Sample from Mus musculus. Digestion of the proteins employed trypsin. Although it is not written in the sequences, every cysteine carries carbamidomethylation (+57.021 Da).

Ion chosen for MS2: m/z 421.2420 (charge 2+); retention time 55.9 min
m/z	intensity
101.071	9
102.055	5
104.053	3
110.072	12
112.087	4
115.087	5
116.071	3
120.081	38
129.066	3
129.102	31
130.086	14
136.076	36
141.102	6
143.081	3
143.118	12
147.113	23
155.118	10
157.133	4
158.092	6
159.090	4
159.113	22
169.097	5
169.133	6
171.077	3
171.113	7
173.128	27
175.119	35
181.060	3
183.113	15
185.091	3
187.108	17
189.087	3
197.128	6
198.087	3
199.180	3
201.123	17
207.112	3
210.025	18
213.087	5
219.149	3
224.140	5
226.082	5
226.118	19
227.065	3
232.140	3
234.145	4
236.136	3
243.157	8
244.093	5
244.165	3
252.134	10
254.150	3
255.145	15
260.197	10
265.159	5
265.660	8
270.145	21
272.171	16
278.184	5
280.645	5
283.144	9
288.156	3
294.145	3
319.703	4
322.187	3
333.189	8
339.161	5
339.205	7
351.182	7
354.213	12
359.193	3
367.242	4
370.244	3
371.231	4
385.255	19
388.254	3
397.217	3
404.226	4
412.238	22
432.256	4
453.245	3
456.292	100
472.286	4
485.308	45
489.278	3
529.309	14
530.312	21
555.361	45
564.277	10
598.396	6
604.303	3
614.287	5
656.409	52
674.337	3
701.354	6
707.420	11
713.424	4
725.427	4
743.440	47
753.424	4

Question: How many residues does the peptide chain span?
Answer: The peptide is 7 residues long.

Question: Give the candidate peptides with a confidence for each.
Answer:
1. QDLPQIK 0.99

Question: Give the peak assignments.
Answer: 101.07 (a1), 129.10 (y1-H2O), 130.09 (y1-NH3), 147.11 (y1), 226.08 (b2-H2O), 227.07 (b2-NH3), 243.16 (y4++), 244.09 (b2), 260.20 (y2), 370.24 (y3-H2O), 371.23 (y3-NH3), 388.25 (y3), 412.24 (p-H2O++), 485.31 (y4), 564.28 (b5-H2O), 598.40 (y5), 713.42 (y6)
Further peaks fit a co-eluting peptide: VSTVALPR/2 at m/z 421.76, with 175.12 (y1), 187.11 (b2), 272.17 (y2), 288.16 (b3), 385.26 (y3), 456.29 (y4), 555.36 (y5), 656.41 (y6), 743.44 (y7)